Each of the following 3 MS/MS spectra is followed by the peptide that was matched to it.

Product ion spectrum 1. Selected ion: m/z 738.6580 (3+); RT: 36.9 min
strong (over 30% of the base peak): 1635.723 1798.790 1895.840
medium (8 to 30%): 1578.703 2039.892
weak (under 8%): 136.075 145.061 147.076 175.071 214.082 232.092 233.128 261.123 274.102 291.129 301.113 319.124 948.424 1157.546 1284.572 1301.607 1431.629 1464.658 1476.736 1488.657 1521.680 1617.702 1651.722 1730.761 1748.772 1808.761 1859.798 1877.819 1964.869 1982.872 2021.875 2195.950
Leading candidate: SSGSPYGGGYGSGGGSGGYGSRRF
Assignment confidence: probable
Modified residues: none
Molecular formula: C93H132N30O34
Calculated mass: 2212.9522 Da
Mass error: -0.0 ppm
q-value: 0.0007
Peak identities:
- 136.075: immonium Y
- 145.061: internal-SG
- 147.076: a(2)
- 175.071: b(2)
- 214.082: b(3)-H2O
- 232.092: b(3)
- 233.128: internal-PY-CO
- 261.123: internal-PY
- 291.129: a(4)
- 301.113: b(4)-H2O
- 319.124: b(4)
- 948.424: y(20)++
- 1157.546: y(12)
- 1284.572: y(14)-NH3
- 1301.607: y(14)
- 1464.658: y(15)
- 1521.680: y(16)
- 1578.703: y(17)
- 1617.702: y(18)-H2O
- 1635.723: y(18)
- 1798.790: y(19)
- 1877.819: y(20)-H2O
- 1895.840: y(20)
- 1964.869: y(21)-H2O
- 1982.872: y(21)
- 2021.875: y(22)-H2O
- 2039.892: y(22)

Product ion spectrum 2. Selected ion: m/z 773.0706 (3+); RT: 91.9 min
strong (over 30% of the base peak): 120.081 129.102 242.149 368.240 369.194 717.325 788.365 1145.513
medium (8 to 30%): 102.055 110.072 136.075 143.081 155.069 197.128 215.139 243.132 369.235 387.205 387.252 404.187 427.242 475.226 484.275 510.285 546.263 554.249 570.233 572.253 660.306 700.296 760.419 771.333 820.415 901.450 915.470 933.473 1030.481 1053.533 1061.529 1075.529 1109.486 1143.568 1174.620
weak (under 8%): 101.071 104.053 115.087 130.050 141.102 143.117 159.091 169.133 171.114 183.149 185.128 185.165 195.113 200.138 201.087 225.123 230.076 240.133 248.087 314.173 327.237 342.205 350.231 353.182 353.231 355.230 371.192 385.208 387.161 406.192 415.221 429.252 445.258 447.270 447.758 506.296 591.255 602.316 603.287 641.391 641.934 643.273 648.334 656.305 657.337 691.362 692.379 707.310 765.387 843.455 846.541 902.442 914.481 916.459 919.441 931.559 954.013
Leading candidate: AAVLEYLTAEILELAGNAARDN
Assignment confidence: secure
Modified residues: none
Molecular formula: C101H165N27O35
Calculated mass: 2316.1961 Da
Mass error: -2.7 ppm
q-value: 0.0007
Peak identities:
- 102.055: immonium E
- 115.087: a(2)
- 136.075: immonium Y
- 143.081: b(2)
- 230.076: y(2)-H2O
- 242.149: b(3)
- 248.087: y(2)
- 314.173: internal-AEI
- 327.237: a(4)
- 355.230: b(4)
- 371.192: internal-ELAG
- 387.161: y(3)-NH3
- 404.187: y(3)
- 475.226: y(4)
- 484.275: b(5)
- 546.263: y(5)
- 643.273: y(6)-NH3
- 660.306: y(6)
- 700.296: y(7)-NH3
- 717.325: y(7)
- 760.419: b(7)
- 771.333: y(8)-NH3
- 788.365: y(8)
- 843.455: b(8)-H2O
- 901.450: y(9)
- 914.481: b(9)-H2O
- 1030.481: y(10)
- 1143.568: y(11)
- 1174.620: b(11)

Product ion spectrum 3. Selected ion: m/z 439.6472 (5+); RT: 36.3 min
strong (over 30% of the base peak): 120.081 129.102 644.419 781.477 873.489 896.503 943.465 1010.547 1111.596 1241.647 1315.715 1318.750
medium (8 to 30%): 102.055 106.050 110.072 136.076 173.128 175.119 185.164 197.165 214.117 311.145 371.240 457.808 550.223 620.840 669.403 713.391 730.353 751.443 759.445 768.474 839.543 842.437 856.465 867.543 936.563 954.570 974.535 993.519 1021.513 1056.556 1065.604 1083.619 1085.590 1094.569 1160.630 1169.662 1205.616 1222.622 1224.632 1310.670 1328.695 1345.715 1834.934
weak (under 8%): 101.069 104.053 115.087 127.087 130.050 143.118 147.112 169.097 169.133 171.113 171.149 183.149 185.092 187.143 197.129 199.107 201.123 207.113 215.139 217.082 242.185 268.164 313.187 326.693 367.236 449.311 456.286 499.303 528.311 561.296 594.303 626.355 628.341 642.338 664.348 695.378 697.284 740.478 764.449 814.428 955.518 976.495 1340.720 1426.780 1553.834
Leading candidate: KIVDGRVVSETNDTRVLRH
Assignment confidence: secure
Modified residues: none
Molecular formula: C92H160N32O30
Calculated mass: 2193.1978 Da
Mass error: +0.8 ppm
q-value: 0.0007
Organism: Mus musculus
Peak identities:
- 102.055: immonium E
- 110.072: immonium H
- 242.185: b(2)
- 326.693: b(6)-NH3++
- 456.286: b(4)
- 628.341: b(17)+++
- 664.348: y(11)++
- 669.403: b(6)
- 740.478: a(7)
- 751.443: b(7)-NH3
- 764.449: y(6)-NH3
- 768.474: b(7)
- 781.477: y(6)
- 839.543: a(8)
- 867.543: b(8)
- 896.503: y(7)
- 936.563: b(9)-H2O
- 954.570: b(9)
- 993.519: y(8)-NH3
- 1010.547: y(8)
- 1065.604: b(10)-H2O
- 1083.619: b(10)
- 1094.569: y(9)-NH3
- 1111.596: y(9)
- 1222.622: y(10)-H2O

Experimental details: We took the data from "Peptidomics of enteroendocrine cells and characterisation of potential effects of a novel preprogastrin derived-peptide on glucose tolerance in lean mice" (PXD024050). The sample was sourced from Mus musculus. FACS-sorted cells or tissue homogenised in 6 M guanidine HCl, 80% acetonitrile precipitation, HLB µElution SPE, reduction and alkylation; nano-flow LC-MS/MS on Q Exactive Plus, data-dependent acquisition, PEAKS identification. The workflow contained no protease digestion step.